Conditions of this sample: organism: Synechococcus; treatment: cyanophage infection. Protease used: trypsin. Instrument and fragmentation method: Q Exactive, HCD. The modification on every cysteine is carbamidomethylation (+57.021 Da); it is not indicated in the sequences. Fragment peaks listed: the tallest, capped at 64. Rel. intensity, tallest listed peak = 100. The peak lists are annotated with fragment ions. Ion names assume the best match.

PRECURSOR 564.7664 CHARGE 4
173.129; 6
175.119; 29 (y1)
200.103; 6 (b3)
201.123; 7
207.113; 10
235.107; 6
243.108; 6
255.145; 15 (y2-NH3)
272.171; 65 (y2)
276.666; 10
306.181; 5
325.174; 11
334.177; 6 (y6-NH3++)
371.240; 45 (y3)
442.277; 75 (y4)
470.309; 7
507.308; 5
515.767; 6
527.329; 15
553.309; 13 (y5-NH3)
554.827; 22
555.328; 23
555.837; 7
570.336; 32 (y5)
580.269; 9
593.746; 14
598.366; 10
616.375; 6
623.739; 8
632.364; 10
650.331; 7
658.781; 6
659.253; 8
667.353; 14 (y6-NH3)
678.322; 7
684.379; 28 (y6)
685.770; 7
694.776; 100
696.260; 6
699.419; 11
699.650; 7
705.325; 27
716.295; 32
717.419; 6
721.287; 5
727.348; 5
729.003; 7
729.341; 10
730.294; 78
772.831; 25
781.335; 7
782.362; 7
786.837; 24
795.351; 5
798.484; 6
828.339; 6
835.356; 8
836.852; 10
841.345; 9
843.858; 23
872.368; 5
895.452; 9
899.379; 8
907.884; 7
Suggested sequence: AAGMNLFQTVDSDALNQAVPR with a calcium ion in place of two protons (+37.947 Da) (unlocalised)
Estimated confidence: tentative, 40%